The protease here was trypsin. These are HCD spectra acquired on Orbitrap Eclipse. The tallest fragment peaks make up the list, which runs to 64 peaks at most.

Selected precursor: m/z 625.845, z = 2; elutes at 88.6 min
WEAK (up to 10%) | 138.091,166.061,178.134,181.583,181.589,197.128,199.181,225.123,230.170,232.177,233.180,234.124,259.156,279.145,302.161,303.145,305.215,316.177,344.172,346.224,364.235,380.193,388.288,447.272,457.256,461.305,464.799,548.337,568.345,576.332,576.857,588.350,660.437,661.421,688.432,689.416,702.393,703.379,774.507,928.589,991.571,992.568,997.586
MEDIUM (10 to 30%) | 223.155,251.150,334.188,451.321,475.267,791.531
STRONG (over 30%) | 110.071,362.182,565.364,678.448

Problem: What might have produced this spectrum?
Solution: [Acetyl]-S[Phospho]IHLLNK[TMTpro]
P(correct): 85%
Next best: [Acetyl]-S[Phospho]IHILNK[TMTpro] (10%)
Mass alone cannot separate the I and L versions.

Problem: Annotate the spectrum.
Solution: 451.321 y1 +K[TMTpro], 565.364 y2 +N, 678.448 y3 +L, 791.531 y4 +L, 928.589 y5 +H, 464.799 y5 2+, 548.337 y2-NH3, 660.437 y3-H2O, 661.421 y3-NH3, 774.507 y4-NH3, 225.123 b2-H3PO4, 362.182 b3-H3PO4, 475.267 b4-H3PO4, 588.350 b5-H3PO4, 702.393 b6-H3PO4, 576.857 parent-H3PO4 2+, 223.155 int. IH-CO, 251.150 int. IH, 364.235 int. IHL, 110.071 immonium H, 305.215 cleaved tag

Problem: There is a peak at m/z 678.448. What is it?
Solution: mz=678.448; ion=y3; description=the last 3 residues (LNK), charge 1+

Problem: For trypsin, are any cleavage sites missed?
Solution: None.